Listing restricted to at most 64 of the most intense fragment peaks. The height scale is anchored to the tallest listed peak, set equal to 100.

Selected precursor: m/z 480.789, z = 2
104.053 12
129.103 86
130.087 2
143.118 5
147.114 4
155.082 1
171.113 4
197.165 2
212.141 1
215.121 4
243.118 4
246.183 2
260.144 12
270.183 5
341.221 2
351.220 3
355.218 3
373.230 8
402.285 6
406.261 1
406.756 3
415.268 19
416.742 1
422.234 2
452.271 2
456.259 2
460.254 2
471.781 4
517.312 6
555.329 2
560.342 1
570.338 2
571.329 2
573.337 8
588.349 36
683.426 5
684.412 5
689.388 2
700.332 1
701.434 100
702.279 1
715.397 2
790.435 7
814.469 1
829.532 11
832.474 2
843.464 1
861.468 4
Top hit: MKLADRVK [almost certain]
Molecular formula: C41H77N13O11S | Protein: Aminotransferase (SAMN02745219_00479, A0A1M6BQT0) | Neutral mass: 959.563 Da
Fragment ions:
104.053 12 imm(M)
129.103 86 y(1)-H2O
130.087 2 y(1)-NH3
143.118 5 ?
147.114 4 y(1)
155.082 1 ?
171.113 4 ?
197.165 2 ?
212.141 1 ?
215.121 4 ?
243.118 4 b(2)-NH3
246.183 2 y(2)
260.144 12 b(2)
270.183 5 ?
341.221 2 ?
351.220 3 y(6)++
355.218 3 b(3)-H2O
373.230 8 b(3)
402.285 6 y(3)
406.261 1 y(7)-H2O++
406.756 3 y(7)-NH3++
415.268 19 y(7)++
416.742 1 ?
422.234 2 ?
452.271 2 ?
456.259 2 internal-LADR
460.254 2 ?
471.781 4 precursor-H2O++
517.312 6 y(4)
555.329 2 ?
560.342 1 ?
570.338 2 y(5)-H2O
571.329 2 y(5)-NH3
573.337 8 ?
588.349 36 y(5)
683.426 5 y(6)-H2O
684.412 5 y(6)-NH3
689.388 2 ?
700.332 1 ?
701.434 100 y(6)
702.279 1 ?
715.397 2 b(6)
790.435 7 ?
814.469 1 b(7)
829.532 11 y(7)
832.474 2 ?
843.464 1 ?
861.468 4 ?

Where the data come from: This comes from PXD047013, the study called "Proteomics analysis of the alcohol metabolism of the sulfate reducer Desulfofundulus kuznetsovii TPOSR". The sample derives from Desulfofundulus sp. TPOSR. Experimental condition: strain: TPOSR (DSM 110707); genome: GCF_011393055.1; material: cells; treatment: lactate (20 mM) as electron donor; time: mid-exponential phase. The enzyme used for digestion was trypsin. Acquisition: HCD on Orbitrap Exploris 480.